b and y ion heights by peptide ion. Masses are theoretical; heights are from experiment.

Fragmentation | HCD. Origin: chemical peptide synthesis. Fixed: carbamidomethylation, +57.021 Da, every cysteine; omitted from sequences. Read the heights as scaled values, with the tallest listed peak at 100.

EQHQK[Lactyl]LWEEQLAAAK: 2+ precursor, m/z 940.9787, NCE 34
147.1128; 74% [y1]
218.1499; 88% [y2]
258.1085; 27% [b2]
289.1870; 100% [y3]
360.2242; 94% [y4]
395.1674; 99% [b3]
473.3082; 48% [y5]
523.2260; 43% [b4]
576.2776; 16% [b8^2]
601.3668; 22% [y6]
704.8282; 17% [b10^2]
723.3420; 82% [b5]
730.4094; 35% [y7]
812.4281; 40% [y13^2]
836.4261; 81% [b6]
859.4520; 35% [y8]
1022.5054; 41% [b7]
1045.5312; 79% [y9]
1151.5480; 48% [b8]
1158.6154; 53% [y10]
1280.5906; 25% [b9]
1358.7314; 53% [y11]
1408.6492; 21% [b10]
1486.7900; 18% [y12]

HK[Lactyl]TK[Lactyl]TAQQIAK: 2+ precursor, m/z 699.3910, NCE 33
147.1128; 35% [y1]
218.1499; 42% [y2]
331.2340; 17% [y3]
338.1823; 100% [b2]
370.7005; 5% [b5^2]
406.2191; 13% [b6^2]
439.2299; 8% [b3]
459.2926; 12% [y4]
470.2484; 15% [b7^2]
534.2776; 25% [b8^2]
587.3511; 9% [y5]
590.8196; 7% [b9^2]
630.8615; 7% [y10^2]
639.3461; 10% [b4]
658.3882; 10% [y6]
740.3937; 12% [b5]
759.4359; 14% [y7]
811.4308; 27% [b6]
939.4894; 33% [b7]
959.5520; 17% [y8]
1060.5997; 85% [y9]
1067.5480; 37% [b8]
1180.6321; 14% [b9]
1251.6692; 12% [b10]
1260.7158; 26% [y10]

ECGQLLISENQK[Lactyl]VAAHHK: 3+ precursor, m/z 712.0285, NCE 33
147.1128; 20% [y1]
284.1717; 52% [y2]
347.1020; 26% [b3]
421.2306; 53% [y3]
492.2677; 38% [y4]
495.7776; 7% [y8^2]
552.7991; 22% [y9^2]
563.3049; 90% [y5]
617.3204; 10% [y10^2]
660.8364; 99% [y11^2]
662.3733; 77% [y6]
717.3784; 71% [y12^2]
773.9205; 45% [y13^2]
830.4625; 32% [y14^2]
862.4894; 59% [y7]
923.0025; 18% [y16^2]
990.5479; 19% [y8]
1003.0178; 7% [y17^2]
1104.5908; 39% [y9]
1233.6334; 27% [y10]
1320.6655; 100% [y11]
1433.7495; 29% [y12]
1546.8336; 8% [y13]
1659.9177; 5% [y14]

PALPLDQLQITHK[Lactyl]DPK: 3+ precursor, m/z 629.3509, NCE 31
147.1128; 21% [y1]
169.0972; 100% [b2]
244.1656; 97% [y2]
282.1812; 25% [b3]
348.6874; 2% [y5^2]
359.1925; 5% [y3]
379.2340; 2% [b4]
519.7825; 1% [y8^2]
559.3086; 3% [y4]
576.3246; 1% [y9^2]
607.3450; 3% [b6]
696.3675; 7% [y5]
697.8674; 3% [y11^2]
735.4036; 4% [b7]
754.4094; 5% [y12^2]
797.4152; 17% [y6]
802.9358; 38% [y13^2]
821.9436; 2% [b14^2]
859.4778; 2% [y14^2]
910.4993; 8% [y7]
976.5462; 2% [b9]
1038.5579; 9% [y8]
1151.6418; 2% [y9]
1279.7004; 1% [y10]
1507.8115; 2% [y12]

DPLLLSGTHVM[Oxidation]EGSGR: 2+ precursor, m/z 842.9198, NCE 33
175.1190; 67% [y1]
213.0870; 24% [b2]
326.1711; 100% [b3]
376.1939; 16% [y4]
439.2551; 46% [b4]
727.3532; 15% [b14^2]
755.8640; 18% [b15^2]
1046.4684; 32% [y10]
1133.5004; 51% [y11]
1246.5845; 57% [y12]

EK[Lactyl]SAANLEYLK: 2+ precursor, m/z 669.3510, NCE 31
147.1128; 75% [y1]
260.1969; 18% [y2]
330.1660; 32% [b2]
390.2185; 3% [y6^2]
417.1980; 16% [b3]
423.2602; 46% [y3]
458.2245; 5% [b8^2]
488.2351; 16% [b4]
552.3028; 20% [y4]
596.2982; 1% [b10^2]
604.8297; 1% [y10^2]
665.3868; 16% [y5]
673.3151; 7% [b6]
779.4298; 25% [y6]
786.3992; 6% [b7]
850.4669; 40% [y7]
921.5040; 22% [y8]
1008.5360; 100% [y9]

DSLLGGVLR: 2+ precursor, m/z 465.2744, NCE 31
175.1190; 12% [y1]
203.0663; 16% [b2]
288.2030; 3% [y2]
307.7029; 2% [y6^2]
316.1503; 20% [b3]
364.2449; 1% [y7^2]
387.2714; 2% [y3]
429.2344; 2% [b4]
444.2929; 13% [y4]
486.2558; 1% [b5]
501.3144; 100% [y5]
543.2773; 1% [b6]
614.3984; 65% [y6]
642.3457; 1% [b7]
727.4825; 10% [y7]
814.5145; 1% [y8]

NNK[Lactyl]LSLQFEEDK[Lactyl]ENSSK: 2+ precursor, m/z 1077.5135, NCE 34
229.0931; 13% [b2]
429.2092; 100% [b3]
435.2198; 17% [y4]
564.2624; 18% [y5]
764.3785; 16% [y6]
1137.4906; 13% [y9]
1284.5590; 23% [y10]

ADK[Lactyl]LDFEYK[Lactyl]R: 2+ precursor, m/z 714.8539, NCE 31
175.1190; 39% [y1]
187.0713; 10% [b2]
375.2350; 12% [y2]
387.1874; 94% [b3]
465.2218; 1% [y6^2]
500.2715; 6% [b4]
538.2984; 25% [y3]
621.8219; 1% [y8^2]
667.3409; 21% [y4]
762.3668; 3% [b6]
814.4094; 40% [y5]
929.4363; 100% [y6]
1042.5204; 48% [y7]
1054.4728; 1% [b8]
1242.6365; 4% [y8]
1254.5889; 1% [b9]
1357.6635; 1% [y9]

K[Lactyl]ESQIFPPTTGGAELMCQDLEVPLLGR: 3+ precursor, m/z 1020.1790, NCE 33
175.1190; 28% [y1]
232.1404; 28% [y2]
330.1660; 19% [b2]
345.2245; 8% [y3]
417.1980; 5% [b3]
545.2566; 11% [b4]
555.3613; 100% [y5]
654.4297; 31% [y6]
658.3301; 15% [b12^2]
658.3406; 15% [b5]
783.4723; 19% [y7]
805.4091; 18% [b6]
896.5564; 18% [y8]
1011.5833; 15% [y9]
1100.5623; 4% [b9]
1139.6418; 10% [y10]
1201.6100; 4% [b10]
1258.6313; 3% [b11]

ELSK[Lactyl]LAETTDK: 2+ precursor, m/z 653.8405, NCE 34
147.1128; 29% [y1]
243.1339; 10% [b2]
262.1397; 24% [y2]
363.1874; 16% [y3]
464.2351; 35% [y4]
489.2611; 10% [y8^2]
593.2777; 25% [y5]
664.3148; 100% [y6]
777.3989; 90% [y7]
977.5150; 25% [y8]
1064.5470; 48% [y9]

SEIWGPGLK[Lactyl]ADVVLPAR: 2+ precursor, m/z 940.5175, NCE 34
175.1190; 37% [y1]
217.0819; 91% [b2]
330.1660; 30% [b3]
343.2088; 64% [y3]
456.2929; 34% [y4]
516.2453; 6% [b4]
555.3613; 21% [y5]
573.2667; 18% [b5]
654.3877; 36% [y12^2]
654.4297; 26% [y6]
682.8984; 10% [y13^2]
769.4567; 28% [y7]
840.4938; 70% [y8]
1040.6099; 62% [y9]
1153.6940; 9% [y10]
1210.7155; 23% [y11]
1307.7682; 84% [y12]
1364.7897; 100% [y13]
1550.8689; 19% [y14]

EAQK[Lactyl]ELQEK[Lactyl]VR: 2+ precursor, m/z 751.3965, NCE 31
175.1190; 100% [y1]
201.0870; 11% [b2]
274.1874; 7% [y2]
329.1456; 7% [b3]
386.1978; 4% [b6^2]
474.3035; 12% [y3]
529.2617; 3% [b4]
587.3273; 2% [y8^2]
603.3461; 13% [y4]
651.3566; 5% [y9^2]
658.3043; 4% [b5]
731.4046; 24% [y5]
771.3883; 3% [b6]
844.4887; 27% [y6]
899.4469; 2% [b7]
973.5313; 40% [y7]
1173.6473; 19% [y8]
1301.7059; 1% [y9]

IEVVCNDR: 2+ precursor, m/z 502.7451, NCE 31
175.1190; 45% [y1]
243.1339; 84% [b2]
282.6134; 2% [y4^2]
290.1459; 4% [y2]
332.1476; 10% [y5^2]
342.2024; 17% [b3]
381.6818; 2% [y6^2]
404.1888; 7% [y3]
446.2031; 1% [y7^2]
564.2195; 43% [y4]
601.3014; 1% [b5]
663.2879; 54% [y5]
762.3563; 100% [y6]
891.3989; 30% [y7]